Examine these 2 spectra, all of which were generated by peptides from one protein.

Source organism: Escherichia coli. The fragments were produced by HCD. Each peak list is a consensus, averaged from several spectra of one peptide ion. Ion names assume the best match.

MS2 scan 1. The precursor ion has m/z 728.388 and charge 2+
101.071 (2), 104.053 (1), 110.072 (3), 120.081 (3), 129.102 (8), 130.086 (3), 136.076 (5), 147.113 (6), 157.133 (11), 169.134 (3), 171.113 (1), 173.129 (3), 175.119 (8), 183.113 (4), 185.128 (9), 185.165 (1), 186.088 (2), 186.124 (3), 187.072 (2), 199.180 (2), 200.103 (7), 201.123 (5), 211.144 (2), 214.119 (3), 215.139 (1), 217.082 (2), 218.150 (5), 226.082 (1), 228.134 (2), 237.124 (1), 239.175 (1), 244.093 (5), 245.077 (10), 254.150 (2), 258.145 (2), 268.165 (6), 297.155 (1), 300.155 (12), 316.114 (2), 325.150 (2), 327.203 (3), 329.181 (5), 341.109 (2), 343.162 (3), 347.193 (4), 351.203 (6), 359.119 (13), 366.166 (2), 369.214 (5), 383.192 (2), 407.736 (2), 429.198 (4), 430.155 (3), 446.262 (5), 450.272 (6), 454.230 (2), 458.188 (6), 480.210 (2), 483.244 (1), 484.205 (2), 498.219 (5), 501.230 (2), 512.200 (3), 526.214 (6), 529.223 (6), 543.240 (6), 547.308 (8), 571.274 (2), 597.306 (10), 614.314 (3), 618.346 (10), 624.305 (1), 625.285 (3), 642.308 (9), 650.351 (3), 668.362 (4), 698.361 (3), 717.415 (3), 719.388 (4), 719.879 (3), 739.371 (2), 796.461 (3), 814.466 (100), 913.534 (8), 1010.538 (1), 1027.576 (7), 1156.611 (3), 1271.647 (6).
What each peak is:
y1-H2O 129.102
y1-NH3 130.086
y1 147.113
a2 157.133
internal-VA 171.113
b2 185.128
internal-NV-CO 186.124
internal-AD 187.072
y2-NH3 201.123
internal-NV 214.119
internal-DE-CO 217.082
y2 218.150
internal-EN-H2O 226.082
internal-EN 244.093
internal-DE 245.077
internal-PVA 268.165
b3 300.155
internal-ADE 316.114
internal-ENV-H2O 325.150
y3-H2O 329.181
internal-DEN-H2O 341.109
internal-ENV 343.162
y3 347.193
internal-DEN 359.119
internal-PVAT 369.214
y8(2+) 407.736
b4 429.198
internal-ADEN 430.155
y4 446.262
internal-DENV 458.188
b5-NH3 526.214
b5 543.240
y5 547.308
a6 614.314
y6 618.346
b6-H2O 624.305
b6-NH3 625.285
b6 642.308
y7 717.415
precursor-H2O(2+) 719.388
precursor-NH3(2+) 719.879
y8-H2O 796.461
y8 814.466
y9 913.534
y10 1027.576
y11 1156.611
y12 1271.647
Peptide matches: {"LADENVPVATVEAK": "confident"}

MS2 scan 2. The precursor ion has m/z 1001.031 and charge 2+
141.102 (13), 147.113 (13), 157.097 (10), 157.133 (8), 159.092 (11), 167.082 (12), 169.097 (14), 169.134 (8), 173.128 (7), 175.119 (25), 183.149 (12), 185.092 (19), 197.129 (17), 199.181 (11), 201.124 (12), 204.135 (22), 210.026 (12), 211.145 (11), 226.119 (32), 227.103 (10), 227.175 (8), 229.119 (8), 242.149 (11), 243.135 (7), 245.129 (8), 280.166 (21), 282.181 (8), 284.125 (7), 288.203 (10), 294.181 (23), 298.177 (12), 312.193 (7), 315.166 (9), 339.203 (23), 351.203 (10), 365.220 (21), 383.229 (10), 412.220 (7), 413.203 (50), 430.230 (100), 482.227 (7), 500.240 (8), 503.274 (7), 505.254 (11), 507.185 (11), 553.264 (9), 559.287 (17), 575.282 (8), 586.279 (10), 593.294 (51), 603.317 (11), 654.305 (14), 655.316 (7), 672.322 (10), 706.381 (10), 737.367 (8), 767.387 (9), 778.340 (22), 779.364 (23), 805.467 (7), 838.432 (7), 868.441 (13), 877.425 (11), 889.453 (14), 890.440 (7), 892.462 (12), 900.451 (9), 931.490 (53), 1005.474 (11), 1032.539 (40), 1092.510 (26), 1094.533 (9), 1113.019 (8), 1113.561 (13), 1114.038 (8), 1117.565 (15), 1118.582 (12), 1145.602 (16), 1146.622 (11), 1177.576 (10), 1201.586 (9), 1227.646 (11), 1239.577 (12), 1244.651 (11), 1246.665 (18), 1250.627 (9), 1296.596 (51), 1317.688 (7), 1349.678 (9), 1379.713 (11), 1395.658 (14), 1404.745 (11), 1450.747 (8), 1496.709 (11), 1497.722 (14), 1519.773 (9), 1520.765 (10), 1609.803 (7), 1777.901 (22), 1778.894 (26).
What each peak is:
y1 147.113
a2 157.133
y2 204.135
internal-PSL-H2O 280.166
b3 282.181
internal-PEG 284.125
internal-ITP-H2O 294.181
internal-PSL 298.177
internal-ITP 312.193
y3-H2O 315.166
internal-PQI 339.203
b4-H2O 351.203
y4-H2O 412.220
y4-NH3 413.203
y4 430.230
internal-PSLDS 500.240
y5-H2O 575.282
y5 593.294
y6 706.381
b9-H2O 838.432
y17-NH3(2+) 900.451
y8 931.490
y9 1032.539
y11 1246.665
y12 1317.688
y13 1404.745
y14 1519.773
y14 isotope 1520.765
Peptide matches: {"LAPSLDSATITPQIYPEGK": "confident"}

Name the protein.
ATP-dependent 6-phosphofructokinase isozyme 2 (pfkB, P06999).

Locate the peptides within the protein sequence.
LAPSLDSATITPQIYPEGK (9-27), LADENVPVATVEAK (73-86).

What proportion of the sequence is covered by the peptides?
33 of its 309 residues (11%).